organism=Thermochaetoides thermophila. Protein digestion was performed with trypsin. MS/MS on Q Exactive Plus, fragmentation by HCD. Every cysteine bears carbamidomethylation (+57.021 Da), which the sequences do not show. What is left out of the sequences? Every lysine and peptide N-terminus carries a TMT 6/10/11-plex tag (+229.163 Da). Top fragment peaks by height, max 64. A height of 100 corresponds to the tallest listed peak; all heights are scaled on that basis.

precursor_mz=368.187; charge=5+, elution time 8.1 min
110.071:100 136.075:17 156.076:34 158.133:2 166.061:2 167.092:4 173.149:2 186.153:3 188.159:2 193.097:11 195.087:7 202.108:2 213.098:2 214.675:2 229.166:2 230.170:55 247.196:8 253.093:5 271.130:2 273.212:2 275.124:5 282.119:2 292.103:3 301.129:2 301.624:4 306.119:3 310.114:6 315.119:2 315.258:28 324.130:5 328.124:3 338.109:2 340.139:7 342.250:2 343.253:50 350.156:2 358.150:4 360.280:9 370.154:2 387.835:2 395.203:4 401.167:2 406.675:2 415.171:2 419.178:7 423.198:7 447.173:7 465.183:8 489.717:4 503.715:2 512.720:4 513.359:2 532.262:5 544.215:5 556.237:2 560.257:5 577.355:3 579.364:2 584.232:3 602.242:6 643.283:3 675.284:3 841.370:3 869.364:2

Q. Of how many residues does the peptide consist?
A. Peptide length = 14 residues.

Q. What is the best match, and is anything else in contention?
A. LIGYHGEVHHDGHH
Confidence: 99%

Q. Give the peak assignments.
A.
- 110.071: imm. H
- 136.075: imm. Y
- 156.076: y1
- 167.092: internal-HG-CO
- 195.087: internal-HG
- 230.170: tag ion
- 253.093: internal-HD
- 275.124: y2-H2O
- 301.129: internal-YH
- 301.624: y5++
- 306.119: internal-HGE-H2O
- 310.114: internal-HDG
- 315.258: a1
- 324.130: internal-HGE
- 343.253: b1
- 350.156: y3
- 358.150: internal-GYH
- 370.154: y6++
- 387.835: y10+++
- 415.171: internal-GYHG
- 423.198: internal-HGEV
- 447.173: y4-H2O
- 465.183: y4
- 503.715: y9-H2O++
- 512.720: y9++
- 513.359: b3
- 584.232: y5-H2O
- 602.242: y5

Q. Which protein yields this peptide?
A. ATP synthase-like protein (CTHT_0058350, G0SCT4, Chaetomium thermophilum), residues 189 to 202.

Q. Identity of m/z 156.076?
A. The peak at m/z 156.076 belongs to y1, i.e. the last residue (H), charge 1+.

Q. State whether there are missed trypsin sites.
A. None present.

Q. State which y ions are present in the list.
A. y1, y3, y4, y5, y6, y9 and y10.